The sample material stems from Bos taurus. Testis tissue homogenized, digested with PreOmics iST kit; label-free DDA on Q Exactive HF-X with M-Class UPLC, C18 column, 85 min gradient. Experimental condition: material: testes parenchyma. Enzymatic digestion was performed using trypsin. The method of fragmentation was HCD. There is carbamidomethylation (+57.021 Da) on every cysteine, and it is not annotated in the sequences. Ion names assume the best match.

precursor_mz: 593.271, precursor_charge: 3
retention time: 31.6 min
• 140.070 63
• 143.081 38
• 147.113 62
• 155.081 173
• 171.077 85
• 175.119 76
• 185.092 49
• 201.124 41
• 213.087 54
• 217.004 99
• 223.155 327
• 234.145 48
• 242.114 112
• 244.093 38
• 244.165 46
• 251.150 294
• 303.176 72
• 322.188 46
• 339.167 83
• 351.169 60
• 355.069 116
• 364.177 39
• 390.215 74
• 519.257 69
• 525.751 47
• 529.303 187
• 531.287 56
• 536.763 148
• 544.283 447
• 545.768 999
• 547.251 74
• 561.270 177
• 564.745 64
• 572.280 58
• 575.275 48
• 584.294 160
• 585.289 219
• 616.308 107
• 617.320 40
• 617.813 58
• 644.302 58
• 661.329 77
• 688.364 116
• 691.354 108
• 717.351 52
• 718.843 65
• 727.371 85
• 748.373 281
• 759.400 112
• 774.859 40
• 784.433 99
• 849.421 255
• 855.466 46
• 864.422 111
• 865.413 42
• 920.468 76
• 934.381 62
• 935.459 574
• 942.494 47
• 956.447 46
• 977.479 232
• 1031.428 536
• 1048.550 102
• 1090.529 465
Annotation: y_1 147.11, y_2 234.15, y_9^2+ 525.75, y_10^2+ 561.27, y_11^2+ 617.81, y_12^2+ 661.33, y_13^2+ 718.84, b_2 213.09, y_4-NH3^2+ 201.12, a_2 185.09
Match: (pyro)-QTEDSLANEHDHLASK 90%
Modifications: cyclisation to pyroglutamate on the N-terminus | Calculated mass: 1776.7915 Da | Explained intensity: 8% | Cleavages seen: 8 of 15 | Protein: Kinectin 1 (KTN1, A0AAA9SFW6) | Position in protein: 618-633 | Organism: Bos taurus | Measured neutral mass: 1776.791 Da